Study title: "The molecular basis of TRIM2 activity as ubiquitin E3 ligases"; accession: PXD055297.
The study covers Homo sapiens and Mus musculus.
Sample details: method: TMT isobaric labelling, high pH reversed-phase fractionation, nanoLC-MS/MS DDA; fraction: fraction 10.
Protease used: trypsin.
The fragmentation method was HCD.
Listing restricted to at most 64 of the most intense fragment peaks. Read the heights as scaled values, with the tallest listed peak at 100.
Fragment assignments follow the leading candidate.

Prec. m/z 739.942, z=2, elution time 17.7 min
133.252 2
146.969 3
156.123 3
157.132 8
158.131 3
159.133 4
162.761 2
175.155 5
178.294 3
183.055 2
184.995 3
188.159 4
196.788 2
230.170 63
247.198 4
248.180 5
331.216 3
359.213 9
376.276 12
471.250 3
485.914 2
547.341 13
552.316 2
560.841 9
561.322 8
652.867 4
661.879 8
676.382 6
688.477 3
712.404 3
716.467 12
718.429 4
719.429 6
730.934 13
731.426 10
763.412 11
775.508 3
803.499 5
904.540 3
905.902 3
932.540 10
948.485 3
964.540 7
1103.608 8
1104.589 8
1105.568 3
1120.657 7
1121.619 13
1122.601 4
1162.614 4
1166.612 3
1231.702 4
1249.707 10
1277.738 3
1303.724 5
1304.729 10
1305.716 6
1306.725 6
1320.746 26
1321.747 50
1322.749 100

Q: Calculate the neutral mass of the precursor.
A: With 1.00728 as the proton mass, (m/z − 1.00728) × 2 = 1477.869 Da.

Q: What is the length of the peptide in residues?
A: Length: 7 residues.

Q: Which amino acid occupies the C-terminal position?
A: Lysine, symbol K.

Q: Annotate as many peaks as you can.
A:
y1+ +K[TMT6plex]: 376.276
y3+ +GN: 547.341
y4+ +E: 676.382
y5+ +S: 763.412
y6+ +K[TMT6plex]: 1120.657
y6++: 560.841
b1+ +[TMT6plex]-E: 359.213
b2+ +K[TMT6plex]: 716.467
b3+ +S: 803.499
b4+ +E: 932.540
b6+ +GN: 1103.608
b6++: 552.316
a1+: 331.216
a2+: 688.477
a3+: 775.508
precursor-H2O++: 730.934
precursor-NH3++: 731.426
tag ion: 230.170

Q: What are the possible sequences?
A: [TMT6plex]-EK[TMT6plex]SEGNK[TMT6plex]
Est. probability: 0.90
Other possibilities: none